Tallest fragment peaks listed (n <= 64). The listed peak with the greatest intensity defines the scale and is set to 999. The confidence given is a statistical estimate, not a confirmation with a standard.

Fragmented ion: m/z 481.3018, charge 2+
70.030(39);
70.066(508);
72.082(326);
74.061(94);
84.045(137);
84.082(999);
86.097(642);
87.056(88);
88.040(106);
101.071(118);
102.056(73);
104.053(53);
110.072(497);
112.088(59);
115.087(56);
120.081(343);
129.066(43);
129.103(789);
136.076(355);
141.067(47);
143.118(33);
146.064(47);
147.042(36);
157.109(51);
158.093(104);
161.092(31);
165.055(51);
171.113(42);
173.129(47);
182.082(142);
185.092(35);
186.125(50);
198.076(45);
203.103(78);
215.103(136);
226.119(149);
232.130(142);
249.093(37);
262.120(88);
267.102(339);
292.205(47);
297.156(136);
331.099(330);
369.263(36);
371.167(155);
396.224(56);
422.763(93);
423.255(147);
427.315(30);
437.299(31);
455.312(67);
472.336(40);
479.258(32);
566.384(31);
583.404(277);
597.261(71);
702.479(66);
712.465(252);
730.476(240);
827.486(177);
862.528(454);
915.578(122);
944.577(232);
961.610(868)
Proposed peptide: RAKVKFNV
Conf.: 95%
Elemental formula: C44H76N14O10
Precursor mass error: +2.2 ppm
Backbone bonds with an ion: 4 of 7
Protein: Nucleolar protein 56 (NOP56, O00567)
Species: Homo sapiens
Assigned peaks: 232.130 [y(2)], 455.312 [b(4)], 583.404 [b(5)], 292.205 [b(5)^2], 730.476 [b(6)], 422.763 [b(7)^2], 215.103 [y(2)-17], 437.299 [b(4)-18], 566.384 [b(5)-17], 712.465 [b(6)-18], 827.486 [b(7)-17], 427.315 [a(4)], 702.479 [a(6)], 72.082 [imm V], 84.082 [imm K-17], 87.056 [imm N], 112.088 [imm R-17], 120.081 [imm F]

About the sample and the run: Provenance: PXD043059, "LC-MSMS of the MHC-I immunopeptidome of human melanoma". Sample: Homo sapiens. Recorded for this sample: extract: MHC class I immunoprecipitated peptides. Undigested sample; no protease applied. The mass spectrometer was orbitrap.